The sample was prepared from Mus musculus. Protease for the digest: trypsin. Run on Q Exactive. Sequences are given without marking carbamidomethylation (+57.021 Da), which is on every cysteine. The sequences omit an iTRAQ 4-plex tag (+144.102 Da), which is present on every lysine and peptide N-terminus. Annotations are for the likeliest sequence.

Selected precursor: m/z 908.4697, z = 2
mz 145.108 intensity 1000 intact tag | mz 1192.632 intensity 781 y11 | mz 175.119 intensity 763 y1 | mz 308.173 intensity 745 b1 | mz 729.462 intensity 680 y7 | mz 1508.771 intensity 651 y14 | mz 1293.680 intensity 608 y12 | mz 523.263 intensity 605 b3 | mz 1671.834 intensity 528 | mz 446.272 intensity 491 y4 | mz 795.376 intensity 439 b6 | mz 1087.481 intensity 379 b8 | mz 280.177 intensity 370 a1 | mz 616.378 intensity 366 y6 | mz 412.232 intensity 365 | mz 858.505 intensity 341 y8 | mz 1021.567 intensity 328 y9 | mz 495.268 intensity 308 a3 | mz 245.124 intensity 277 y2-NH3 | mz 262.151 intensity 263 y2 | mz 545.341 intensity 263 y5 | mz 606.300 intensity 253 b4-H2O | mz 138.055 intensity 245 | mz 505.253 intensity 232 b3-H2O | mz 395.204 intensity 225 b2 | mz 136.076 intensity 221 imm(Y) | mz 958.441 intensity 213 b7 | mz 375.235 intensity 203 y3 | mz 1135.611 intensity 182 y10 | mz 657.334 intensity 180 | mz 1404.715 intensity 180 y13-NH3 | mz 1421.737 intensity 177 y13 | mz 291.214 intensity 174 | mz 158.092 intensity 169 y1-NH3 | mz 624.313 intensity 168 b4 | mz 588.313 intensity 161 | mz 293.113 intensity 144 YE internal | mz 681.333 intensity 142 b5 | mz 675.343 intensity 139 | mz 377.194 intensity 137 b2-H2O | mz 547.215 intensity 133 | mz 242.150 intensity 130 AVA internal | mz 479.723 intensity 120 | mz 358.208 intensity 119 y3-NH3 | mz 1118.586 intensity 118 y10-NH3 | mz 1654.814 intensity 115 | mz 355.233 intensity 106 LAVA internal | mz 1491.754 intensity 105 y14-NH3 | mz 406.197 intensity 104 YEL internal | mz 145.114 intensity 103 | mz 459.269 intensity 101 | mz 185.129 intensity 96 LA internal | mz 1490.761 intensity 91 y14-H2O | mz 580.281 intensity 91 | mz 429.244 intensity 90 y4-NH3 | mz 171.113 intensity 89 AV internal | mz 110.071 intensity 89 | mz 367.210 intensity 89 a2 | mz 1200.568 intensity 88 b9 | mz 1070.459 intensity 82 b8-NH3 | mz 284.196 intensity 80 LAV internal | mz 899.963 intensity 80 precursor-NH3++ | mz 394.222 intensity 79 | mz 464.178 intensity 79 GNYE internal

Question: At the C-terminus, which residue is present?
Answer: Arginine, written R.

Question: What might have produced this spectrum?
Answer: YSQTGNYELAVALSR 0.99

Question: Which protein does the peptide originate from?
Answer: Dolichyl-diphosphooligosaccharide--protein glycosyltransferase 48 kDa subunit (Ddost, O54734), residues 268 to 282.